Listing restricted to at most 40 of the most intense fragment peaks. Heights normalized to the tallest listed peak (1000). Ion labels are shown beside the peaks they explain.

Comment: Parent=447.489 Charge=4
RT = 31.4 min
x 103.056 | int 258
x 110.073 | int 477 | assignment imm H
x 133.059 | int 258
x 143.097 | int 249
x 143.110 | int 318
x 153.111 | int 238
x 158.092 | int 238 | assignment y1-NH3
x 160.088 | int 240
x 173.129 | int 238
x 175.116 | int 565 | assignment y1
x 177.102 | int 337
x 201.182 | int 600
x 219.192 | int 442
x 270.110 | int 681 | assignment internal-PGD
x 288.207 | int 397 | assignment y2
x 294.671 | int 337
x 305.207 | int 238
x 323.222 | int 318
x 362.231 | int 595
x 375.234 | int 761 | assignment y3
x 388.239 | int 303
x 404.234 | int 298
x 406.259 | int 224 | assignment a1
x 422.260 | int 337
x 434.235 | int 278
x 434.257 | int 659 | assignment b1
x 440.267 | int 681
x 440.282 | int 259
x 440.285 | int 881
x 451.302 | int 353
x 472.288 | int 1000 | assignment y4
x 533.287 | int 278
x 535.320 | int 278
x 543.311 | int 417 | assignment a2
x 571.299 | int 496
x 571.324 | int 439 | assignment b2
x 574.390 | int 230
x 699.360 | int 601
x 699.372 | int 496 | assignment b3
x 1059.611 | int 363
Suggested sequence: (itraq8)-EHQISPGDFPSLR (99%)
Monoisotopic mass: 1785.9317 Da; Share of listed intensity explained: 38%; Backbone bonds with an ion: 7 of 12; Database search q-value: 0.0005; Protein: EH domain-containing protein 1 (MAP4K2, A0ABI8AQW1); Location: 359-371; Organism: Felis catus

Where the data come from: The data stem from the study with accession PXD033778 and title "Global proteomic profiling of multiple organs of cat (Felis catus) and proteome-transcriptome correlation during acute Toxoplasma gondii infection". Species: Felis catus. Cats were orally infected with Toxoplasma gondii PRU cysts or given PBS, and six organs were harvested on day 7 post-infection. iTRAQ 8-plex proteomics compared infected and control cats in each organ. Sample details: time: 7 days post-infection. Digest: trypsin. Instrument for these spectra: TripleTOF 5600.